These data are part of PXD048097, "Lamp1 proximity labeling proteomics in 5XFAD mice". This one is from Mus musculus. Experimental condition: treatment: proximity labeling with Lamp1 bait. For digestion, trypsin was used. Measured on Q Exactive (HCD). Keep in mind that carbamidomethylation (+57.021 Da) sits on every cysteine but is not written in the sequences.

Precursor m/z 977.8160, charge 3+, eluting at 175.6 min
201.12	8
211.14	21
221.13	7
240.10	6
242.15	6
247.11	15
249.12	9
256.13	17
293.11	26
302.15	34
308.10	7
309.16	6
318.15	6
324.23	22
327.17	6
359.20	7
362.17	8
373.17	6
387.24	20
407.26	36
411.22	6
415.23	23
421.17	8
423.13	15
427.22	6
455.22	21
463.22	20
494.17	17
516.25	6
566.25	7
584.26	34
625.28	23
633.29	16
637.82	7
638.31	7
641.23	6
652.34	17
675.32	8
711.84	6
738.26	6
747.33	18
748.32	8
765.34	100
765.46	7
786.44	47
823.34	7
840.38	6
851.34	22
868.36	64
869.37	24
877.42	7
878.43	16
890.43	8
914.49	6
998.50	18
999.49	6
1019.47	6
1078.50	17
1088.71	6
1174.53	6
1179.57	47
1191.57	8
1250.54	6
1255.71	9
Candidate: FCDAFNIPLITFVDVPGFLPGTAQEY, probability 0.90
Modified residues: only the fixed ones
Formula: C139H199N29O39S
Theoretical neutral mass: 2930.4201 Da
Precursor error: +2.1 ppm
Backbone bonds with an ion: 10 of 25
Species: Mus musculus
Peak assignments: 256.13 int PGT | 293.11 y2-H2O | 302.15 int PGF | 308.10 b2 | 324.23 int IPL | 327.17 int PGTA | 362.17 int FVD | 411.22 int VDVP | 415.23 int PGFL | 421.17 y3-H2O | 423.13 b3 | 455.22 int PGTAQ | 463.22 int TFVD | 494.17 b4 | 584.26 int PGTAQE | 641.23 b5 | 738.26 b6-NH3 | 747.33 y7-H2O | 748.32 y7-NH3 | 765.34 y7 | 851.34 b7-NH3 | 868.36 b7 | 878.43 y8 | 1078.50 b9 | 1174.53 b10-NH3 | 1179.57 y11 | 1191.57 b10